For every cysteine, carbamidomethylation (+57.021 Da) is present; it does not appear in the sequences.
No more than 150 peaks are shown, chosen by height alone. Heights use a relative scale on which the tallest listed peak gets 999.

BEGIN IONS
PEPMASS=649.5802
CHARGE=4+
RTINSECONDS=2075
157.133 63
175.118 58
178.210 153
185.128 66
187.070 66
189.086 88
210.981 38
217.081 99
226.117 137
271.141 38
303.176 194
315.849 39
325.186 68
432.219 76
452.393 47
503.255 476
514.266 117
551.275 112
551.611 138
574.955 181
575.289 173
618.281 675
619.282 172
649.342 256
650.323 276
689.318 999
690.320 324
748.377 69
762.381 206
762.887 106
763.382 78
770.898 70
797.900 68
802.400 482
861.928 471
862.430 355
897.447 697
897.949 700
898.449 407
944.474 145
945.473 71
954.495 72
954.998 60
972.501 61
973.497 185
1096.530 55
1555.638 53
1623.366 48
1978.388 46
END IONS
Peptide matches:
- SEIDHVKKQCANLQAAIADAEQR, confident
Modified residues: only the fixed ones; Calculated mass: 2594.2871 Da; Precursor mass error: +1.8 ppm; Share of listed intensity explained: 80%; Cleavages seen: 11 of 22; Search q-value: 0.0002
Annotation:
internal-AI-CO: 157.133
y1: 175.118
internal-AI: 185.128
internal-AD: 187.070
a2: 189.086
b2: 217.081
internal-QAA: 271.141
y2: 303.176
y3: 432.219
y4: 503.255
b14+++: 551.275
b14+++ isotope: 551.611
b15+++: 574.955
b15+++ isotope: 575.289
y5: 618.281
y5 isotope: 619.282
y6: 689.318
y6 isotope: 690.320
b13++: 762.381
b13++ isotope: 762.887
b13++ 2nd isotope: 763.382
y7: 802.400
b15++: 861.928
b15++ isotope: 862.430
b16++: 897.447
b16++ isotope: 897.949
b16++ 2nd isotope: 898.449
y9: 944.474
y9 isotope: 945.473

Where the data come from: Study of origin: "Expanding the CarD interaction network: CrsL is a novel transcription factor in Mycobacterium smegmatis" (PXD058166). Taxon: Mycolicibacterium smegmatis. Sample conditions: material: cells; genotype: CarD-FLAG; treatment: anhydrotetracycline induction; dose: 1 ng/mL anhydrotetracycline; time: exponential phase (6 h); medium: Middlebrook 7H9 with 0.2% glycerol and 0.05% Tween 80; extract: anti-FLAG immunoprecipitation eluate. The peptides result from digestion with trypsin. Measured on Orbitrap Fusion Lumos (HCD).